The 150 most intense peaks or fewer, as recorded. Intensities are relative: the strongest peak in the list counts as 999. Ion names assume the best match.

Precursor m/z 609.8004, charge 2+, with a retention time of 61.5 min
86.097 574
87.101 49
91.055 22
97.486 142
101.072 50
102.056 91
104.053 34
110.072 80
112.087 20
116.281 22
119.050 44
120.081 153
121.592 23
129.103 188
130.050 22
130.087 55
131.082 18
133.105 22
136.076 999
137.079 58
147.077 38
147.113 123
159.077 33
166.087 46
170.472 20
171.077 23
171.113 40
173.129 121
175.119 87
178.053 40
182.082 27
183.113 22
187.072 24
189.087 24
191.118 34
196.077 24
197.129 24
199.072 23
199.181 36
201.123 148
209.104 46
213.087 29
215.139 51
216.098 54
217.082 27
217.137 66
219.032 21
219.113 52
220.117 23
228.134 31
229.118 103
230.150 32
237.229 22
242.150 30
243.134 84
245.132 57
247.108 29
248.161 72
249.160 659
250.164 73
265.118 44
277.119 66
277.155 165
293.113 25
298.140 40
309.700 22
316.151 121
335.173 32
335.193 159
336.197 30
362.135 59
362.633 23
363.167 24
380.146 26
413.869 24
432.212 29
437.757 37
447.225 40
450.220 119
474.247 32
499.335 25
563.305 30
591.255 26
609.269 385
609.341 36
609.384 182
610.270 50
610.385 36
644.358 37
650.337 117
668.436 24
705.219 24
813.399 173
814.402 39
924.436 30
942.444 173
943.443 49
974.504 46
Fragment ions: 147.11 y1 +K, 248.16 y2 +T, 335.19 y3 +S, 450.22 y4 +D, 563.31 y5 +I, 650.34 y6 +S, 813.40 y7 +Y, 942.44 y8 +E, 277.16 b2 +YL, 129.10 y1-H2O, 130.09 y1-NH3, 230.15 y2-H2O, 432.21 y4-H2O, 924.44 y8-H2O, 249.16 a2, 171.08 ST-H2O internal, 173.13 SI-CO internal, 183.11 SI-H2O internal, 189.09 ST internal, 201.12 SI internal, 215.14 LE-CO internal, 229.12 ID internal, 243.13 LE internal, 265.12 EY-CO internal, 293.11 EY internal, 298.14 SID-H2O internal, 316.15 SID internal, 362.14 EYS-H2O internal, 380.15 EYS internal, 86.10 L/I immonium, 102.06 E immonium, 136.08 Y immonium, 87.10 L/I immonium 13C, 137.08 Y immonium 13C, 250.16 a2 13C, 336.20 y3 13C, 814.40 y7 13C, 943.44 y8 13C
Leading candidate: YLEYSIDSTK (confident, 99%)
Bond coverage: 8 of 9 | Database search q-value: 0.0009 | Order taken from the database: Y1-L2

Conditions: The sample: organism: Montipora capitata; material: coral tissue and skeletal matrix. The proteins had been digested by trypsin. Acquisition: HCD on Q Exactive.